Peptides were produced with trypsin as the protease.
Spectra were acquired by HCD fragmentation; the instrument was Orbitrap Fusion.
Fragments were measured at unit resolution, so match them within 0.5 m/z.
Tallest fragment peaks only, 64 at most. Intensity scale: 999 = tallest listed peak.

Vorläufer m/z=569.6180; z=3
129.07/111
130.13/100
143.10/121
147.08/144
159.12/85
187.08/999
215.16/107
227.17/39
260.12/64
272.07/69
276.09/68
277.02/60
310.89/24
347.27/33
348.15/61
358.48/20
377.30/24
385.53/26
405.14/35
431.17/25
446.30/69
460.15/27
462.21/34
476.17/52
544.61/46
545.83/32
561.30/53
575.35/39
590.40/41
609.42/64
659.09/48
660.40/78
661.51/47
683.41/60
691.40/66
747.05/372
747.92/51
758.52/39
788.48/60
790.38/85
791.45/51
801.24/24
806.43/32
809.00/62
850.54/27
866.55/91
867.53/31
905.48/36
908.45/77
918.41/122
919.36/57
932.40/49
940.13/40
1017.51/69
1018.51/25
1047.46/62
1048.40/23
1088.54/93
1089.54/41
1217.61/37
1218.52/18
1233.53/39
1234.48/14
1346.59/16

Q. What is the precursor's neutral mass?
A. Subtract 1.00728 from the m/z and multiply the result by 3: 1705.832 Da.

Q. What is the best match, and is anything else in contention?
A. DVGAFEAVKNDDWLK - near certain

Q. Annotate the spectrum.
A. a2 187.08; y13^2 747.05; y1 147.08; y7 918.41; y1-H2O 129.07; b2 215.16; y9 1088.54; y6 790.38; imm(W) 159.12; y3 446.30; y8 1017.51; b3 272.07; y2 260.12; y10^2 609.42; y7 M+1 919.36; y4 561.30; y6 M+1 791.45; y9 M+1 1089.54; y10 1217.61; a5 462.21; y8 M+1 1018.51; y10 M+1 1218.52

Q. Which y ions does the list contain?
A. y1, y2, y3, y4, y6, y7, y8, y9, y10 and y13.

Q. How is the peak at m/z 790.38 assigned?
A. The peak at m/z 790.38 is the ion y6, which here means the last 6 residues (NDDWLK), charge 1+.